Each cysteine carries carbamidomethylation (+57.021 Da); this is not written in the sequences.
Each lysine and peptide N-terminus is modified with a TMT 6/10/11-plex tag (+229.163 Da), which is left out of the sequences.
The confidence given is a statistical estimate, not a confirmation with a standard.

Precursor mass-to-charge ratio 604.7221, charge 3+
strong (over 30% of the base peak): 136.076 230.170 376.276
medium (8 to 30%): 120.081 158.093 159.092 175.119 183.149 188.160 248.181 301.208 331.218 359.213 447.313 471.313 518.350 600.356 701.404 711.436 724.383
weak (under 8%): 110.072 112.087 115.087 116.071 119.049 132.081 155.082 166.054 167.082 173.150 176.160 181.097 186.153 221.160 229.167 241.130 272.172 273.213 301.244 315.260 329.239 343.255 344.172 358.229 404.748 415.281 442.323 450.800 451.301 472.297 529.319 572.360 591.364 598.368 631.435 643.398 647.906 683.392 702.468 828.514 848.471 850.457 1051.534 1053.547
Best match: AGLTRPIATALAAK, very high
PTMs: only the fixed ones
Calculated mass: 1811.1398 Da
Mass error: +2.5 ppm
Matched intensity: 38%
From protein: Pyrroline-5-carboxylate reductase (EMIHUDRAFT_349043, R1FQS2)
Position in protein: 118-131
Precursor neutral mass: 1811.144 Da
Ion assignments:
R-NH3 immonium	112.087
whole tag	230.170
a1	273.213
b1	301.208
b2	358.229
y1	376.276
b6-NH3^2	404.748
y2	447.313
b3	471.313
y3	518.350
b4	572.360
b10^2	591.364
y4	631.435
b11^2	647.906
y5	702.468
b5-NH3	711.436

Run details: The origin of the sample is Emiliania huxleyi. The peptides come from proteins digested with trypsin. Instrument = Q Exactive HF; fragmentation = HCD.